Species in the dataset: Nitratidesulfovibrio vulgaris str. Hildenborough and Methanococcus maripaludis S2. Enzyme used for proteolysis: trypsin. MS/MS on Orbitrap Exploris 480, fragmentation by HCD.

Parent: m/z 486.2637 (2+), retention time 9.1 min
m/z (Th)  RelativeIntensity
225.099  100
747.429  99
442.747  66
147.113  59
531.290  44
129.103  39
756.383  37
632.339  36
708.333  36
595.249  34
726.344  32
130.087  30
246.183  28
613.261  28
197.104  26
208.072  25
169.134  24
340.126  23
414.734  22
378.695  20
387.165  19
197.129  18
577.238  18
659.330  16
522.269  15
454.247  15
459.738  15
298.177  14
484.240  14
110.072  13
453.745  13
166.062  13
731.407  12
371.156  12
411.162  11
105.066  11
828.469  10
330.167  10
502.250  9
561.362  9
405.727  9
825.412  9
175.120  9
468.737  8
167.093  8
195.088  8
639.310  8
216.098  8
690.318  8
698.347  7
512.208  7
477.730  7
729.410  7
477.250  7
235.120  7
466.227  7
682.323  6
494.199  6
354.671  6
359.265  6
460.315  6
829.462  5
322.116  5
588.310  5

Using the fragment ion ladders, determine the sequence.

The precursor is at m/z 486.2637, its charge is 2+, and its neutral mass is 970.513 Da.

For the y series, read from the C-terminus and start from water plus a proton (19.018):
y1 147.113: +128.095 = K
y2 246.183: +99.070 = V
y3 359.265: +113.082 = L/I
y4 460.315: +101.050 = T
y5 561.362: +101.047 = T
y? 747.429: +186.067 = a gap (could be W, or A + D, or E + G, in either order)
How far from the last y ion to MH+? 224.09 = a gap (could be H + S, in either order)

b fragments, read from the N-terminus, starting with one proton (1.007):
b2 225.099: +224.092 = a gap (could be H + S, in either order)
b3 340.126: +115.027 = D
b4 411.162: +71.036 = A
b5 512.208: +101.046 = T
b6 613.261: +101.053 = T
b7 726.344: +113.083 = L/I
b8 825.412: +99.068 = V
Interval from the last b ion to the full peptide (MH+ less H2O): 128.10 = K

Sequence with mass gaps: <gap 224.092>DATTLVK. L stands for leucine or isoleucine, which have the same mass.

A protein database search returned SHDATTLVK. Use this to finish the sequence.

224.092 = SH (calculated 224.091)
The whole peptide comes to 970.508 Da, against 970.513 measured.

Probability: 0.99
Assignments: 110.07: immonium H; 129.10: y1-H2O; 130.09: y1-NH3; 147.11: y1; 197.10: a2; 225.10: b2; 246.18: y2; 322.12: b3-H2O; 340.13: b3; 354.67: b7-H2O^2+; 359.27: y3; 411.16: b4; 442.75: y8^2+; 460.32: y4; 494.20: b5-H2O; 512.21: b5; 561.36: y5; 595.25: b6-H2O; 613.26: b6; 698.35: a7; 708.33: b7-H2O; 726.34: b7; 729.41: y7-H2O; 747.43: y7; 825.41: b8